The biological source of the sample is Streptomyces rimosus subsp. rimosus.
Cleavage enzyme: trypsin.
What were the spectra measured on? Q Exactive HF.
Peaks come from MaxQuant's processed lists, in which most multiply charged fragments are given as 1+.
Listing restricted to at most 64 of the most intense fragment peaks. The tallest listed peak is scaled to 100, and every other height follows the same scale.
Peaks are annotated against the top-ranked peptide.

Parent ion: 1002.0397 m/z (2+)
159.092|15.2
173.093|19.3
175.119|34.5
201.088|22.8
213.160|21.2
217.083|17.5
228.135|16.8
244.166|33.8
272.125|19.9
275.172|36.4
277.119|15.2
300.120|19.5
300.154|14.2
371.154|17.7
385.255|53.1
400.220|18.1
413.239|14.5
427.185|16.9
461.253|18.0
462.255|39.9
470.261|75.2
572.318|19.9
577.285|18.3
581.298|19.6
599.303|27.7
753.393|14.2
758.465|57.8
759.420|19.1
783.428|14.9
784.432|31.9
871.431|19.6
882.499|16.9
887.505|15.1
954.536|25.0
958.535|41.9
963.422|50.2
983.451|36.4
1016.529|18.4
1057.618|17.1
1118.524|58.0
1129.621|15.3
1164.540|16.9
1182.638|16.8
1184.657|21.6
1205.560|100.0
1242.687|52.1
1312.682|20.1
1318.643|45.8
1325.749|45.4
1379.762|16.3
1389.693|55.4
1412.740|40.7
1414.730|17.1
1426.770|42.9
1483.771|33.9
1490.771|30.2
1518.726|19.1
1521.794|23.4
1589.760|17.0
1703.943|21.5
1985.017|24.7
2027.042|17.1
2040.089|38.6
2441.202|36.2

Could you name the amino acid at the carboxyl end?
Arginine (R).

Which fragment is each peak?
175.119 is y1, 385.255 is y3, 758.465 is y6, 887.505 is y7, 958.535 is y8, 1057.618 is y9, 1242.687 is y11, 1389.693 is y12, 1490.771 is y13, 228.135 is b2, 400.220 is b4, 1426.770 is y13-CH4SO, 300.154 is internal VAE

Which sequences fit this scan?
#1 VQTAITM[+15.9949]GQVAEPYIPLR | 99%

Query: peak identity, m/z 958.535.
m/z 958.535 is assigned as y8, that is, the last 8 residues (AEPYIPLR), charge 1+.